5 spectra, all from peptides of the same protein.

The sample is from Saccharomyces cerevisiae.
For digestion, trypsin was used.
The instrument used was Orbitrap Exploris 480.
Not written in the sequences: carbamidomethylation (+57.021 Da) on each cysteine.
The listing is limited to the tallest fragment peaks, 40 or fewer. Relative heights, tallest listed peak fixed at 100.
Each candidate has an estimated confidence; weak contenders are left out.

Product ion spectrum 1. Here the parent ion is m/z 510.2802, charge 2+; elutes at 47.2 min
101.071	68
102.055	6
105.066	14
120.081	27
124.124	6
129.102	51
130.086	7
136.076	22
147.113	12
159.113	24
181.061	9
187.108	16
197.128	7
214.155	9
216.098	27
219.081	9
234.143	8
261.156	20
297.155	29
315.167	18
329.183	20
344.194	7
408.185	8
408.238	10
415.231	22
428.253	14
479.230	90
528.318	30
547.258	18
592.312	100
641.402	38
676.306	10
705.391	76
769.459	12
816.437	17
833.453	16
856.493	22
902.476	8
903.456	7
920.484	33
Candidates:
1. VSQLIAM(ox)NK (prob. 99%)
Peaks accounted for: {"101.071": "immonium Q", "129.102": "y_1-H2O+", "130.086": "y_1-NH3+", "147.113": "y_1+", "159.113": "a_2+", "187.108": "b_2+", "216.098": "internal SQ", "219.081": "internal AM(ox)", "261.156": "y_2+", "297.155": "b_3-H2O+", "315.167": "b_3+", "329.183": "internal SQL", "344.194": "y_3-CH4SO+", "415.231": "y_4-CH4SO+", "428.253": "b_4+", "479.230": "y_4+", "528.318": "y_5-CH4SO+", "592.312": "y_5+", "641.402": "y_6-CH4SO+", "705.391": "y_6+", "769.459": "y_7-CH4SO+", "816.437": "y_7-NH3+", "833.453": "y_7+", "856.493": "y_8-CH4SO+", "902.476": "y_8-H2O+", "903.456": "y_8-NH3+", "920.484": "y_8+"}

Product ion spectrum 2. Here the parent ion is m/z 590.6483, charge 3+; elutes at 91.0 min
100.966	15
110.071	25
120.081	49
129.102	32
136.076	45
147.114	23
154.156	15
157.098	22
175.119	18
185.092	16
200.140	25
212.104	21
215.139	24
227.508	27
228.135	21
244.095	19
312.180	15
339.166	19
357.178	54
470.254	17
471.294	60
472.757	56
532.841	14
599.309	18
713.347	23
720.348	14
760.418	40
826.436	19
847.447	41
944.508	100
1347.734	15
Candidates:
1. IENIENLPSSTTPNIK (prob. 98%)
Peaks accounted for: {"129.102": "y_1-H2O+", "147.114": "y_1+", "157.098": "internal PS-CO", "185.092": "internal PS", "200.140": "internal NI-CO", "212.104": "internal PN", "215.139": "a_2+", "228.135": "internal NI", "244.095": "internal EN", "339.166": "b_3-H2O+", "357.178": "b_3+", "470.254": "b_4+", "471.294": "y_4+", "472.757": "y_9++", "599.309": "b_5+", "713.347": "b_6+", "760.418": "y_7+", "826.436": "b_7+", "847.447": "y_8+", "944.508": "y_9+"}

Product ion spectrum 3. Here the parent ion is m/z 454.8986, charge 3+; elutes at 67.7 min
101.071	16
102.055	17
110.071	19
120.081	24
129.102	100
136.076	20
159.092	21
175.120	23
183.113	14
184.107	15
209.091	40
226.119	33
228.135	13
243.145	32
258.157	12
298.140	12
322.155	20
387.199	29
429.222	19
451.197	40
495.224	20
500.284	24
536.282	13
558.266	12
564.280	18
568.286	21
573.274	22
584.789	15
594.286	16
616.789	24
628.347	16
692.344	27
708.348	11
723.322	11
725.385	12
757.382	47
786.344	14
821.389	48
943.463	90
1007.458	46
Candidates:
1. INKWEQIEM(ox)R (prob. 99%)
Peaks accounted for: {"101.071": "immonium Q", "102.055": "immonium E", "159.092": "immonium W", "175.120": "y_1+", "228.135": "b_2+", "258.157": "y_2-CH4SO+", "322.155": "y_2+", "387.199": "y_3-CH4SO+", "451.197": "y_3+", "495.224": "y_7-H2O++", "500.284": "y_4-CH4SO+", "536.282": "y_8-CH4SO++", "558.266": "internal NKWE", "564.280": "y_4+", "568.286": "y_8++", "616.789": "y_9-NH3++", "628.347": "y_5-CH4SO+", "692.344": "y_5+", "757.382": "y_6-CH4SO+", "821.389": "y_6+", "943.463": "y_7-CH4SO+", "1007.458": "y_7+"}

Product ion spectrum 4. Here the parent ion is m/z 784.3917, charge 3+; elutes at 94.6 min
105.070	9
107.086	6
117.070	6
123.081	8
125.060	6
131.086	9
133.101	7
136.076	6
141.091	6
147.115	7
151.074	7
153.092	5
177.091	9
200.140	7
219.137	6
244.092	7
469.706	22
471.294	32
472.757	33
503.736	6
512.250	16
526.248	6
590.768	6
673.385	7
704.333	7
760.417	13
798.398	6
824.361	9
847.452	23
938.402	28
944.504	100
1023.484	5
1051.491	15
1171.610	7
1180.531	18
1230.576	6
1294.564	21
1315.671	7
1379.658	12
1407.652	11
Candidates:
1. YM(ox)DRIENIENLPSSTTPNIK (prob. 99%)
Peaks accounted for: {"136.076": "immonium Y", "147.115": "y_1+", "244.092": "internal EN", "469.706": "b_7++", "471.294": "y_4+", "472.757": "y_9++", "526.248": "b_8++", "590.768": "b_9++", "673.385": "y_6+", "704.333": "b_11++", "760.417": "y_7+", "824.361": "b_6+", "847.452": "y_8+", "938.402": "b_7+", "944.504": "y_9+", "1051.491": "b_8+", "1180.531": "b_9+", "1230.576": "b_10-CH4SO+", "1294.564": "b_10+", "1379.658": "a_11+", "1407.652": "b_11+"}

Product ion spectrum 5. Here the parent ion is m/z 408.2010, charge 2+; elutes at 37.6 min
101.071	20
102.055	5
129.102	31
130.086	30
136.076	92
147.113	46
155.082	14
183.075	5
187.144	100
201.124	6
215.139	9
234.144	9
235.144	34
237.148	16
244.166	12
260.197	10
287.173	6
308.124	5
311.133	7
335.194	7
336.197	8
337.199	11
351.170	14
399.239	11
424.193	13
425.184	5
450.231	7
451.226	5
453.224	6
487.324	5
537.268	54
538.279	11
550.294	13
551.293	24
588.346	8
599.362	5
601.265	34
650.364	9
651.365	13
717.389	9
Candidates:
1. TLSYGM(ox)K (prob. 90%)
Peaks accounted for: {"129.102": "y_1-H2O+", "130.086": "y_1-NH3+", "136.076": "immonium Y", "147.113": "y_1+", "187.144": "a_2+", "201.124": "internal LS", "215.139": "b_2+", "287.173": "y_3-CH4SO+", "308.124": "internal SYG", "351.170": "y_3+", "537.268": "y_5-CH4SO+", "601.265": "y_5+"}

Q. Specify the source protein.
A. Mitochondrial COX1 translation regulator PET309 (PET309, P32522).

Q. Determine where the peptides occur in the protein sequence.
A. YMDRIENIENLPSSTTPNIK (750-769), IENIENLPSSTTPNIK (754-769), VSQLIAMNK (782-790), TLSYGMK (826-832), INKWEQIEMR (936-945).

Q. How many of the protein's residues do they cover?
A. covered=46; length=965 residues; coverage=5%